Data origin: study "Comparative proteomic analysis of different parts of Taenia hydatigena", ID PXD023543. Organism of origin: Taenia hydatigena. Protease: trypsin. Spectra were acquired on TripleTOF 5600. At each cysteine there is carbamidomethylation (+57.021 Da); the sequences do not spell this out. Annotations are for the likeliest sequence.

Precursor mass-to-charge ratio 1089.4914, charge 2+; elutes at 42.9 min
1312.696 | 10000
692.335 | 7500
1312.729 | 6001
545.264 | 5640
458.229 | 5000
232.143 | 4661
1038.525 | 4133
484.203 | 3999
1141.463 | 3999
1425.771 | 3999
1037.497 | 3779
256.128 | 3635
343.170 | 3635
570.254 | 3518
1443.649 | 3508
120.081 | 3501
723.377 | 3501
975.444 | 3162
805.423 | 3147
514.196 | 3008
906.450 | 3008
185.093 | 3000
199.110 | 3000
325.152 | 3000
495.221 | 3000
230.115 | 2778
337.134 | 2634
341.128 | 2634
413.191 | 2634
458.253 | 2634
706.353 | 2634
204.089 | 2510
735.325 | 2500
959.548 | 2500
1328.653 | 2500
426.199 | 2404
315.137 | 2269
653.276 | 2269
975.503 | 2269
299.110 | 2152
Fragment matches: 692.34 = y6, 545.26 = y5, 458.23 = y4, 232.14 = y2, 1141.46 = b11, 1037.50 = y9, 256.13 = b3, 343.17 = y3-H2O, 570.25 = b7-H2O, 1443.65 = y12, 120.08 = F immonium, 805.42 = y7, 906.45 = y8, 185.09 = b2, 325.15 = b4-H2O, 735.33 = b8, 1328.65 = y11, 426.20 = b5-H2O
Leading candidate: (ac)-AAASTSGFDQYMTIFSPEGR (confidence 0.99)
Modifications: acetylation on the N-terminus
Formula: C95H140N24O33S
Calculated monoisotopic mass: 2176.9735 Da
Share of listed intensity explained: 48%
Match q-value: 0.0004
Protein: Proteasome subunit alpha type-6 (TASK_LOCUS4996, A0A0R3W4M5)
Position in protein: 2-21
Order not shown by the fragments: A1-A2, S4-F8, Q10-Y11, P17-E18, G19-R20